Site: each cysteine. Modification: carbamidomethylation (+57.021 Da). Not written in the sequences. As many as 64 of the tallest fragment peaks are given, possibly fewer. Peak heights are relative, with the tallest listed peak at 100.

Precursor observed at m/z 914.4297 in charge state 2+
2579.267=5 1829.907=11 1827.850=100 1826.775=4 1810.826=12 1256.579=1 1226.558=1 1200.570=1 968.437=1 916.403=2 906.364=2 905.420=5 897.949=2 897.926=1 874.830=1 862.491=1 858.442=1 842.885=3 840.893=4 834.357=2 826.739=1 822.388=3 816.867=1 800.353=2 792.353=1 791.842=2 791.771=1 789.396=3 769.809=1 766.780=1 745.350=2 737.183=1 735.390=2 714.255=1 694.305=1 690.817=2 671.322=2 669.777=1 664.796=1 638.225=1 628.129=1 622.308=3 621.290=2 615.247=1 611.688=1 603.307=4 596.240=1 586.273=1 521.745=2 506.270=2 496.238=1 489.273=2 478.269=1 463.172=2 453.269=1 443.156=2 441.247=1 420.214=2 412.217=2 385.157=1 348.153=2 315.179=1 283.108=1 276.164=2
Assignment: FKTEDEAFAWNNEVK, probability 90%
Mass error: -1.5 ppm
Matched intensity: 55%
Cleavages seen: 8 of 14
Neutral mass: 1826.845 Da
Fragment matches: 478.269 is a4; 489.273 is y4; 506.270 is b4; 586.273 is y5-17; 603.307 is y5; 621.290 is b5; 789.396 is y6; 791.842 is b13(2+); 840.893 is y14(2+); 905.420 is precursor-18(2+); 968.437 is b8; 1827.850 is precursor

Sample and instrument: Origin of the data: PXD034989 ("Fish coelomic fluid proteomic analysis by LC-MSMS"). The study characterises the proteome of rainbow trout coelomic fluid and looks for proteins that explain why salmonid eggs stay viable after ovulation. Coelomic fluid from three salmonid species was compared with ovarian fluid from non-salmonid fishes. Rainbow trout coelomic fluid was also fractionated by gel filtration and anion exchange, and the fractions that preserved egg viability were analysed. The digesting enzyme was trypsin. MS instrument: timsTOF Pro.